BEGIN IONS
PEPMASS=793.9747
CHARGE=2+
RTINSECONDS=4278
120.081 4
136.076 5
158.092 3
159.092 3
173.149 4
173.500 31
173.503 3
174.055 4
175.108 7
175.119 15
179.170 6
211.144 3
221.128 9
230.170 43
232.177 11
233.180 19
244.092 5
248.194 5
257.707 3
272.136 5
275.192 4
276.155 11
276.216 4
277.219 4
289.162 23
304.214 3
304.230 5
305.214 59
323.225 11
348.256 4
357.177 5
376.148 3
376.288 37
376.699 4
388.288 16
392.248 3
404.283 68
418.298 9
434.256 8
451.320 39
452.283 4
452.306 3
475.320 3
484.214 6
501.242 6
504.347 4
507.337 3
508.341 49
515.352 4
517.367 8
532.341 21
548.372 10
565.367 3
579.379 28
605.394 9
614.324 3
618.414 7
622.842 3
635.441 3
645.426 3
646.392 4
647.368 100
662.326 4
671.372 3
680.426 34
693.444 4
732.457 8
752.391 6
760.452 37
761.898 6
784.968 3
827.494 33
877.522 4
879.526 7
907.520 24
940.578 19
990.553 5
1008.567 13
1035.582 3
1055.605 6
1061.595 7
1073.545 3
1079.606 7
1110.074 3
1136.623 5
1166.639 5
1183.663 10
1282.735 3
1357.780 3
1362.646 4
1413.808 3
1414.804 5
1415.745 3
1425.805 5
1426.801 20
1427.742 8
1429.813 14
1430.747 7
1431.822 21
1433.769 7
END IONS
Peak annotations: 451.320 y1 | 508.341 y2 | 579.379 y3 | 680.426 y4 | 827.494 y5 | 940.578 y6 | 1055.605 y7 | 1183.663 y8 | 404.283 b1 | 532.341 b2 | 647.368 b3 | 760.452 b4 | 907.520 b5 | 1008.567 b6 | 1079.606 b7 | 1136.623 b8 | 1166.639 y8-NH3 | 990.553 b6-H2O | 1061.595 b7-H2O | 376.288 a1 | 504.347 a2 | 732.457 a4 | 879.526 a5 | 784.968 prec-H2O 2+ | 244.092 int QD | 357.177 int QDI | 120.081 Imm-F | 305.214 cleaved tag
Best candidate: (+304.21)-VQDIFTAGK(+304.21), 0.99
Modified residues: a TMTpro tag on the N-terminus and a TMTpro tag on K9; Monoisotopic mass: 1585.9325 Da; Explained intensity: 56%; Organism: Rattus norvegicus; Residues whose order the peaks leave open: none

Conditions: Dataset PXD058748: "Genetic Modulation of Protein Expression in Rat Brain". The sample derives from Rattus norvegicus. Protease used: trypsin. Precursors were fragmented using HCD; instrument: Orbitrap Fusion.